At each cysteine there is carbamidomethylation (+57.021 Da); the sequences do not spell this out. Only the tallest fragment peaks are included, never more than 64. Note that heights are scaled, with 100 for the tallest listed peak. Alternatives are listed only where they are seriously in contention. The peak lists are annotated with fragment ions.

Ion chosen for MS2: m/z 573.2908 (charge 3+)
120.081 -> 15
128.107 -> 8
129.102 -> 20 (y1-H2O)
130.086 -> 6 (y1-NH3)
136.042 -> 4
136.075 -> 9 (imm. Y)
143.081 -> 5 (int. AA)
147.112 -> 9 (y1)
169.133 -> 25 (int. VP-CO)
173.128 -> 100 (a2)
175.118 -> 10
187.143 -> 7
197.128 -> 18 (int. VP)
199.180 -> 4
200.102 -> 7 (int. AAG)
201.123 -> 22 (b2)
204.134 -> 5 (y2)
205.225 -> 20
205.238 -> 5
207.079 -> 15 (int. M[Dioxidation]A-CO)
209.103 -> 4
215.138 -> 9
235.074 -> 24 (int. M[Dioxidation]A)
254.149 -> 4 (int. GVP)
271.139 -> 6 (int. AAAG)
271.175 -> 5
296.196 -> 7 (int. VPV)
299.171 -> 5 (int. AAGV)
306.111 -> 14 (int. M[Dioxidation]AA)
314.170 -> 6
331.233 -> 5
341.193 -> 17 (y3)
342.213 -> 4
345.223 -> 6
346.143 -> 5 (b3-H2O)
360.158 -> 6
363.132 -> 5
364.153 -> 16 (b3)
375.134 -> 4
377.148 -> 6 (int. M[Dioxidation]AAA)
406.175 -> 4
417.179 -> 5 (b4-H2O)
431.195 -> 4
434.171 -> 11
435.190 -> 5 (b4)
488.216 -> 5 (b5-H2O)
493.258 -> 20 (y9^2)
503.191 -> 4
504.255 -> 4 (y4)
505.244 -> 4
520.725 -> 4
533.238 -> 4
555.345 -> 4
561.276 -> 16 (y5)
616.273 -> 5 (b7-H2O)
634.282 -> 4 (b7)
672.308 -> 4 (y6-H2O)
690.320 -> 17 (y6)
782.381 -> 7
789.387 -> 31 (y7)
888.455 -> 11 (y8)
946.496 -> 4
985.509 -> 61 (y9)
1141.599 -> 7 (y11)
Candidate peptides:
#1 SIM[Dioxidation]AAAGVPVVEGYHGK (fairly confident)
PTMs: dioxidation on M3 | Calculated mass: 1716.8505 Da | Mass error: +0.0 ppm | Protein match: Methylcrotonoyl-CoA carboxylase subunit alpha, mitochondrial (Mccc1, Q99MR8) | Taxon: Mus musculus | Order not shown by the fragments: S1-I2

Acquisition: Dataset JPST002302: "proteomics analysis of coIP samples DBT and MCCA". Material from Mus musculus was analysed. The sample: treatment: anti-MCCA antibody pull-down. Proteins were cut into peptides with trypsin. Instrument: Q Exactive (fragmentation by HCD).